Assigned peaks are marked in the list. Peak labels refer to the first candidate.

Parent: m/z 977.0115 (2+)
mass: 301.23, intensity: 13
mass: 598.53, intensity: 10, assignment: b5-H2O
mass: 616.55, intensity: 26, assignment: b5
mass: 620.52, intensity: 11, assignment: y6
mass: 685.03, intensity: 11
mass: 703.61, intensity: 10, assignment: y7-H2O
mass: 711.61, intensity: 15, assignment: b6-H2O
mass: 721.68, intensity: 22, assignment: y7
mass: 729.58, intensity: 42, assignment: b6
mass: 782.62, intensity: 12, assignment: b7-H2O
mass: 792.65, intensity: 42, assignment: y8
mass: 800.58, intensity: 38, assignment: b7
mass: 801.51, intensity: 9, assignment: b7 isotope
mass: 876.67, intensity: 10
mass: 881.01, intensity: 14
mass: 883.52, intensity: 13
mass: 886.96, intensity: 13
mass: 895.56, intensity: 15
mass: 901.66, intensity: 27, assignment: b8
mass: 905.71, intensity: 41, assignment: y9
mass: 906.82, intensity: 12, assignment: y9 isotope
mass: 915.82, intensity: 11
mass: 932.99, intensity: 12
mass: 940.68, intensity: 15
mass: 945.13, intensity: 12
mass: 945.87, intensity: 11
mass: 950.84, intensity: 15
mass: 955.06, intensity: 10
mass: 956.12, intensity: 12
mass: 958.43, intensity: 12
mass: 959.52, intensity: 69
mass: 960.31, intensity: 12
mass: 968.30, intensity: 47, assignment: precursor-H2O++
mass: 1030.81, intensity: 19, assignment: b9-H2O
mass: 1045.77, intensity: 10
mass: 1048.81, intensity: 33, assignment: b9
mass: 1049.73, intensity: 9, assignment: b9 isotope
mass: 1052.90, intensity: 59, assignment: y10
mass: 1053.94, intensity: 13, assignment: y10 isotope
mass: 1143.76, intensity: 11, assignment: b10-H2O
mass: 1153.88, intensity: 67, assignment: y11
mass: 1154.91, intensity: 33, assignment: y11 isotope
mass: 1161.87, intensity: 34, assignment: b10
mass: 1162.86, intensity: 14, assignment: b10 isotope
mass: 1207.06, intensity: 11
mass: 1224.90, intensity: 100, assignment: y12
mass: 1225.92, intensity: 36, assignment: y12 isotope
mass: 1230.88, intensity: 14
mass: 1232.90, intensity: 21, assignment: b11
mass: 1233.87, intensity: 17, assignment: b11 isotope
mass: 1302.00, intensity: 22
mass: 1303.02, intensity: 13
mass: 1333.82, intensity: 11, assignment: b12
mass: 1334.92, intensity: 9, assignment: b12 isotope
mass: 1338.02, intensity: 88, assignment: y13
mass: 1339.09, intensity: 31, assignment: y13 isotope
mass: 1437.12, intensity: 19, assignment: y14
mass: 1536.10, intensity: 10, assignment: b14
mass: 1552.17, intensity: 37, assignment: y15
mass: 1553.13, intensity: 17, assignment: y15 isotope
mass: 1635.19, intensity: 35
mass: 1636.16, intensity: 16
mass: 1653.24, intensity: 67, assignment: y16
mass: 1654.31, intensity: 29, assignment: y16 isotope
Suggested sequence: YHTDVLATFIATAMSIAK
Certainty: very strong, 99%
Mods: none
Elemental formula: C89H141N21O26S
Monoisotopic mass: 1952.0077 Da
Bond coverage: 12 of 17
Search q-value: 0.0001
Protein: Uncharacterized protein (SELMODRAFT_428388, D8T2M9)
Location: 78-95
Residues the ladder does not order: Y1-H2, A13-M14, S15-K18

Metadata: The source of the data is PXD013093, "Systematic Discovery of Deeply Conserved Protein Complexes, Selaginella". The biological source of the sample is Selaginella moellendorffii. Experimental condition: run type: fraction series; material: green tissue; extract: native protein extract, size exclusion chromatography; fraction: SEC fraction 26. For digestion, trypsin was used. The instrument in this experiment was Orbitrap Fusion Lumos. Low-resolution MS/MS; allow 0.5 m/z on fragment masses.